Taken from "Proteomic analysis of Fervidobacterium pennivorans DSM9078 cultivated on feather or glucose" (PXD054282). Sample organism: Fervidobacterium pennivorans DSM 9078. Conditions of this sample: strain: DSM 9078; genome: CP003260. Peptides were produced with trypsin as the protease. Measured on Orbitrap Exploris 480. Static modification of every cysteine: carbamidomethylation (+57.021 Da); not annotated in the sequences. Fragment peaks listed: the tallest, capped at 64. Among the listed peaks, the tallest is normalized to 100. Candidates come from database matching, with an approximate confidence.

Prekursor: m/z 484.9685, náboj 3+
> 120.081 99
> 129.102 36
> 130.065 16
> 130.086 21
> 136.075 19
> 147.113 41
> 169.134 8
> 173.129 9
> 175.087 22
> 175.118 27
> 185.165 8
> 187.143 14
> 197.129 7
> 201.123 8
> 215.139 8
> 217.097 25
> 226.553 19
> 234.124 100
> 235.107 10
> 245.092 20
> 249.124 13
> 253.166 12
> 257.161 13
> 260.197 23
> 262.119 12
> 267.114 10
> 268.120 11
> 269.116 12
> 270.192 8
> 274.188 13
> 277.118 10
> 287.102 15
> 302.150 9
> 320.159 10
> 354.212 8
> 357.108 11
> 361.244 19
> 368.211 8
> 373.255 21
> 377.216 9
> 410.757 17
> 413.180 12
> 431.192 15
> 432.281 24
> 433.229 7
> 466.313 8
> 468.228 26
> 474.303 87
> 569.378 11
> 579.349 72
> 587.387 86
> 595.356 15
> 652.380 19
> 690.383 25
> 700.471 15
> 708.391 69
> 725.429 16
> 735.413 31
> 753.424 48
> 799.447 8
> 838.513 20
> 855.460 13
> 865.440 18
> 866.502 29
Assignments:
474.303 → y4
587.387 → y5
753.424 → b7
735.413 → b7-18
866.502 → b8
175.118 → y1
373.255 → y3
838.513 → a8
652.380 → b6
725.429 → a7
700.471 → y6
595.356 → b5
257.161 → y2-17
274.188 → y2
253.166 → b2-17
569.378 → y5-18
377.216 → b7^2
466.313 → b4
270.192 → b2
368.211 → b7-18^2
Ranking:
1. LRPVEGTILTVVR	99%
PTMs: none | Formula: C65H117N19O18 | Precursor error: +0.9 ppm | Bonds covered: 10 of 12 | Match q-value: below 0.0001 | Order not shown by the fragments: L1-R2, P3-V4